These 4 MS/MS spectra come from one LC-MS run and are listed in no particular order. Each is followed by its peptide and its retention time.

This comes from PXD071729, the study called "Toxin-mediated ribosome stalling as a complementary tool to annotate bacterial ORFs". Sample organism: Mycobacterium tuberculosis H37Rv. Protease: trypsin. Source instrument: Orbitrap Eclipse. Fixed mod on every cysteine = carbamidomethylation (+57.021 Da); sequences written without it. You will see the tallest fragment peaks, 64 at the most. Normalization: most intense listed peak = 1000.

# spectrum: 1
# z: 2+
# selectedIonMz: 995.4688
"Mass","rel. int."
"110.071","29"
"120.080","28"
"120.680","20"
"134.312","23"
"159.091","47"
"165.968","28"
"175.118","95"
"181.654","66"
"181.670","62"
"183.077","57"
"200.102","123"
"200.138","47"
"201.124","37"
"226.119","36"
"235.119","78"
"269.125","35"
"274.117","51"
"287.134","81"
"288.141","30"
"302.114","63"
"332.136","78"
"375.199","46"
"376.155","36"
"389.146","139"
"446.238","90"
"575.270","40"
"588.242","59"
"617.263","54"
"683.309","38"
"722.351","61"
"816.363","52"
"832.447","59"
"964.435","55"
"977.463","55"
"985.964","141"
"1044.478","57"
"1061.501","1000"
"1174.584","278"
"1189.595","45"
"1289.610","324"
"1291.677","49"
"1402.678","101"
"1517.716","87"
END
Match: AQSWDIDLPNQFEAAER
Match probability: 0.99
Other possibilities: n/a
Peak assignments:
- immonium F, 120.080
- immonium W, 159.091
- y1+, 175.118
- b2-NH3+, 183.077
- b2+, 200.102
- b3-H2O+, 269.125
- internal SW, 274.117
- b3+, 287.134
- internal WD, 302.114
- y3+, 375.199
- internal SWD, 389.146
- y4+, 446.238
- y5+, 575.270
- b5+, 588.242
- b6-H2O+, 683.309
- y6+, 722.351
- b7+, 816.363
- y8+, 964.435
- y9-NH3+, 1044.478
- y9+, 1061.501
- y10+, 1174.584
- y11+, 1289.610
- y12+, 1402.678
- y13+, 1517.716
Retention time: 97.4 min

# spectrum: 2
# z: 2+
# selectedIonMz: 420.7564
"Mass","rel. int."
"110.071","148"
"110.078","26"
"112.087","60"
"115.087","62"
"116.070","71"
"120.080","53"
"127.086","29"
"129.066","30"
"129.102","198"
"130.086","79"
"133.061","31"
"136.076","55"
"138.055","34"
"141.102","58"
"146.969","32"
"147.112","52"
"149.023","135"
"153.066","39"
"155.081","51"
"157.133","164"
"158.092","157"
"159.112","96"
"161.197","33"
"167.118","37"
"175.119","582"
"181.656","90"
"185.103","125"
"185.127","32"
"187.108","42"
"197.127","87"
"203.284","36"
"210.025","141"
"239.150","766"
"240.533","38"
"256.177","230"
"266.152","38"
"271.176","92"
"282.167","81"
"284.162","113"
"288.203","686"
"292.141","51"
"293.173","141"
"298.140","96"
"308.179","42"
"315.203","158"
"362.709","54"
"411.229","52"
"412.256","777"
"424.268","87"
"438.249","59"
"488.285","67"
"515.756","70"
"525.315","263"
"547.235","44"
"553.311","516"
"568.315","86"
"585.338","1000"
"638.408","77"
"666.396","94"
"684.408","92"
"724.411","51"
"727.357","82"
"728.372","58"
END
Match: VRPAELR
Match probability: 0.98
Other possibilities: n/a
Peak assignments:
- immonium R-NH3, 112.087
- y1-NH3+, 158.092
- y1+, 175.119
- b2-NH3+, 239.150
- b2+, 256.177
- y2-NH3+, 271.176
- y2+, 288.203
- y5++, 293.173
- internal PAE, 298.140
- y6-NH3++, 362.709
- internal PAEL, 411.229
- b4+, 424.268
- y4+, 488.285
- a5+, 525.315
- b5+, 553.311
- y5-NH3+, 568.315
- y5+, 585.338
- b6+, 666.396
- y6-NH3+, 724.411
Retention time: 27.6 min

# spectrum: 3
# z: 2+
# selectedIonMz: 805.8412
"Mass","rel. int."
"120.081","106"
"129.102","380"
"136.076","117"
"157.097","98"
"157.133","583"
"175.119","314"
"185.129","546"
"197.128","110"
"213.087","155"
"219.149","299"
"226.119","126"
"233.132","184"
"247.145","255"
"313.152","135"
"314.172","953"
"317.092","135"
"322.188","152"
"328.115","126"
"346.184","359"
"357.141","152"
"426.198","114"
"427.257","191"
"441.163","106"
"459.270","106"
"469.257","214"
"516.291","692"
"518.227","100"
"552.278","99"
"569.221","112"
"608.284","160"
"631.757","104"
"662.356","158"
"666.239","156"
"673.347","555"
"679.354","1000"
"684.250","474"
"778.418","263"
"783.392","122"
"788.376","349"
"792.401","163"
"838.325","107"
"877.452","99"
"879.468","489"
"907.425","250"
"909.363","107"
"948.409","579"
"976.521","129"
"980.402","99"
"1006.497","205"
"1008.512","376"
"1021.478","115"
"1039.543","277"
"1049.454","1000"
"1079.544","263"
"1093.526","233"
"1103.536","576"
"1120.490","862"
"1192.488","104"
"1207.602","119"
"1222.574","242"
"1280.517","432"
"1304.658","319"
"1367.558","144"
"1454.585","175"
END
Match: GVSSCATCDGFFFR
Match probability: 0.99
Other possibilities: n/a
Peak assignments:
- immonium F, 120.081
- a2+, 129.102
- b2+, 157.097
- y1+, 175.119
- b3-H2O+, 226.119
- b4-H2O+, 313.152
- y2+, 322.188
- y3+, 469.257
- y10-H2O++, 631.757
- y5+, 673.347
- y6+, 788.376
- y7+, 948.409
- y8+, 1049.454
- y9+, 1120.490
- y10+, 1280.517
- y11+, 1367.558
- y12+, 1454.585
Retention time: 90.3 min

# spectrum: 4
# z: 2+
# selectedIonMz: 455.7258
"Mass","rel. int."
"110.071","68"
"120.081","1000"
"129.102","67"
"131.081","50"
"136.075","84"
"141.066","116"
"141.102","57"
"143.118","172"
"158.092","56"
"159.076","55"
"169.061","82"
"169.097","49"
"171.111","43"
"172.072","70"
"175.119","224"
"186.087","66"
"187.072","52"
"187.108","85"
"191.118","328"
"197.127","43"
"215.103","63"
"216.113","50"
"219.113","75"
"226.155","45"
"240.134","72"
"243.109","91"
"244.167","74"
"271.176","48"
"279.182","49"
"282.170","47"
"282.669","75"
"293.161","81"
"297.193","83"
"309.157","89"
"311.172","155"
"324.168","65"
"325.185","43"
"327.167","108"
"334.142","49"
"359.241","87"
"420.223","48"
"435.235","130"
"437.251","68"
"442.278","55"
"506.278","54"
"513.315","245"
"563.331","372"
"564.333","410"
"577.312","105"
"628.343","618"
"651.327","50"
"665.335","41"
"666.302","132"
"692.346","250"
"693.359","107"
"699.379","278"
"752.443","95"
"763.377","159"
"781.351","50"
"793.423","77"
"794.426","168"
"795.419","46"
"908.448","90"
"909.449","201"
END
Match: FADAM(ox)AIR
Match probability: 0.99
Other possibilities: n/a
Peak assignments:
- immonium F, 120.081
- y1-NH3+, 158.092
- y1+, 175.119
- a2+, 191.118
- b2+, 219.113
- y2-NH3+, 271.176
- b3+, 334.142
- y3+, 359.241
- y4-CH4SO+, 442.278
- y4+, 506.278
- y5-CH4SO+, 513.315
- y5+, 577.312
- y6-CH4SO+, 628.343
- y6+, 692.346
- y7-CH4SO+, 699.379
- y7+, 763.377
Probably co-isolated: ANGIVDTEPYRK, 3+, precursor 454.91. Ions: b2+ 186.087, b3+ 243.109, y4+ 563.331, y6+ 793.423, y7+ 908.448
Retention time: 42.8 min